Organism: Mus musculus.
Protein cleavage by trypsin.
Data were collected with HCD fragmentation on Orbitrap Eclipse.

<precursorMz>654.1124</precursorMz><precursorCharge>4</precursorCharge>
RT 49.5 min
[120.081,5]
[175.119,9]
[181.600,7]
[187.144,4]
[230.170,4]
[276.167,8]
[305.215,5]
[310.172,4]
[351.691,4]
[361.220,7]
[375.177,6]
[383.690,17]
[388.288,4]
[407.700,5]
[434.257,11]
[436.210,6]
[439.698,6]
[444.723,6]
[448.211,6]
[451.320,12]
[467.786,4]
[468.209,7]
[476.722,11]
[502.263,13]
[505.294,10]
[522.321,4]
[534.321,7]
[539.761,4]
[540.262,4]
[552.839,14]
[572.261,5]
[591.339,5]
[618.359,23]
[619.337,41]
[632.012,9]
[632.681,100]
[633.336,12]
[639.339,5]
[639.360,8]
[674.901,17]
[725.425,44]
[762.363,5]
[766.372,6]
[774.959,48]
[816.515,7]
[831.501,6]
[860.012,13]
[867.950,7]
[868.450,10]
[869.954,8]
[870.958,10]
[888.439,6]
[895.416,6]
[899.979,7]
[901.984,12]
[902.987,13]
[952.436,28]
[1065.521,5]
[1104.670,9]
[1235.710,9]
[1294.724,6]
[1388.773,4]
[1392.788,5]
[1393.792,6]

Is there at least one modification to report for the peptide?
Yes, it carries a TMTpro tag on the N-terminus, oxidation on M4 and a TMTpro tag on K14.

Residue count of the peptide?
It contains 18 residues.

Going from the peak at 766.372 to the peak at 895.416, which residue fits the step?
They sit 129.044 apart, and that matches glutamate (E) (residue mass 129.043).

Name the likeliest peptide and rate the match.
[TMTpro]-EANM[Oxidation]EGIVTIMGLK[TMTpro]PETR 99%

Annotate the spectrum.
175.12 = y1; 276.17 = y2; 305.22 = cleaved tag; 434.26 = b1; 467.79 = y5++; 502.26 = y4; 505.29 = b2; 552.84 = y7++; 591.34 = a3; 618.36 = y8++; 619.34 = b3; 674.90 = y9++; 725.43 = y10++; 766.37 = b4; 774.96 = y11++; 831.50 = y12++; 860.01 = y13++; 888.44 = b6-CH4SO; 895.42 = b5; 952.44 = b6; 1065.52 = b7; 1104.67 = y7; 1235.71 = y8

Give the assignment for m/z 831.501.
The signal at m/z 831.501 is annotated y12++: the last 12 residues (IVTIMGLKPETR), charge 2+.

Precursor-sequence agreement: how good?
Calculation gives m/z 654.1113, hence an error of +1.6 ppm.